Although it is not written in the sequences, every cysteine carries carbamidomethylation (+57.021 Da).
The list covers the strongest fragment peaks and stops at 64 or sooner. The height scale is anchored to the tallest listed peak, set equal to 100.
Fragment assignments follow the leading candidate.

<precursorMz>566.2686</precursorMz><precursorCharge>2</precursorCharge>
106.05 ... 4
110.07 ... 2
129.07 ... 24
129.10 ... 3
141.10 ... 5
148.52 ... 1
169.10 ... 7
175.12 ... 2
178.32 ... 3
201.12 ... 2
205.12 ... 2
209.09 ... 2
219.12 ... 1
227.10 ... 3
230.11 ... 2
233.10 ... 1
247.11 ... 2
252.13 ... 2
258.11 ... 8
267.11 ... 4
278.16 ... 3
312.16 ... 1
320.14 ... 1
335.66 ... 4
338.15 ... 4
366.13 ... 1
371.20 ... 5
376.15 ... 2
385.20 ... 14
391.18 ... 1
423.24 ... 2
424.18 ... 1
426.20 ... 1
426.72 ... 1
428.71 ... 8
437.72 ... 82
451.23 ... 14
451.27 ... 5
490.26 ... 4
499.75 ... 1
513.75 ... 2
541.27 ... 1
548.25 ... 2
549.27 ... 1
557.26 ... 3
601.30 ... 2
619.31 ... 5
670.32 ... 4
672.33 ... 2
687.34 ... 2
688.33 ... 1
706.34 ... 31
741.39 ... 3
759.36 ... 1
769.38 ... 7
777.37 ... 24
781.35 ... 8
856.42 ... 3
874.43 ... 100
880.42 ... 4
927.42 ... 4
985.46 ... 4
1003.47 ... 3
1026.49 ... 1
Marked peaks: 106.05 [y1]; 129.07 [b2]; 141.10 [internal-PA-28]; 169.10 [internal-PA]; 205.12 [y2]; 209.09 [internal-EP-18]; 227.10 [internal-EP]; 230.11 [a3]; 258.11 [b3]; 391.18 [b8-17^2+]; 426.20 [b5]; 428.71 [y8-18^2+]; 437.72 [y8^2+]; 490.26 [y4]; 513.75 [b10^2+]; 541.27 [internal-PASER]; 557.26 [precursor-18^2+]; 601.30 [y5-18]; 619.31 [y5]; 670.32 [internal-PASERE]; 688.33 [y6-18]; 706.34 [y6]; 759.36 [y7-18]; 777.37 [y7]; 781.35 [b8-17]; 856.42 [y8-18]; 874.43 [y8]; 927.42 [b9]; 985.46 [y9-18]; 1003.47 [y9]; 1026.49 [b10]
Rank 1: GAEPASEREVS - secure
Modifications: none | Chemical formula: C45H74N14O20 | Monoisotopic mass: 1130.5204 Da | Mass error: +2.0 ppm | Explained intensity: 77% | Order not shown by the fragments: G1-A2, R8-E9

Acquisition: Sample source (organism): Homo sapiens. Sample conditions: method: Orbitrap Fusion Lumos, trypsin digest, EThcD. Proteins were cut into peptides with trypsin. Dissociation method: HCD.